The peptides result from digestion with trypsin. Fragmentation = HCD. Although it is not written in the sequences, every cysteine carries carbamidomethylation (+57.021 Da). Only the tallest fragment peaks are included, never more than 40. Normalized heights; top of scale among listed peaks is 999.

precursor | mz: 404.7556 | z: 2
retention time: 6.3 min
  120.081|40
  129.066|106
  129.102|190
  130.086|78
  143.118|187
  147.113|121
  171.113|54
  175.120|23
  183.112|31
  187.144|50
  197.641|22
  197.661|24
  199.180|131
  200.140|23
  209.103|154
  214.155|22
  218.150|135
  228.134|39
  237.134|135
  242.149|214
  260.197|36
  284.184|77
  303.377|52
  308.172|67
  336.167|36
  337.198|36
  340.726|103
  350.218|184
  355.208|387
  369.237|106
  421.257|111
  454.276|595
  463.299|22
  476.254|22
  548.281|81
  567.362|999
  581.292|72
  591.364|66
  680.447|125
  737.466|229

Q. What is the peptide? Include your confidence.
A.
  AGIIVHAK (almost certain)

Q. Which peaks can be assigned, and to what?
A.
147.113 y1
218.150 y2
355.208 y3
454.276 y4
567.362 y5
284.184 y5^2+
680.447 y6
340.726 y6^2+
737.466 y7
369.237 y7^2+
129.066 b2
242.149 b3
591.364 b6
129.102 y1-H2O
130.086 y1-NH3
200.140 y2-H2O
337.198 y3-H2O
214.155 a3
143.118 internal-GI-CO
171.113 internal-GI
209.103 internal-HA
237.134 internal-VH
308.172 internal-VHA
350.218 internal-IVH
421.257 internal-IVHA
463.299 internal-IIVH

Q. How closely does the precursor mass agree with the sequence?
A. A theoretical m/z of 404.7556 puts the error at 0.0 ppm.

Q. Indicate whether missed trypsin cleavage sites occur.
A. Zero missed sites.

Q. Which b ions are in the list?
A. b2, b3 and b6.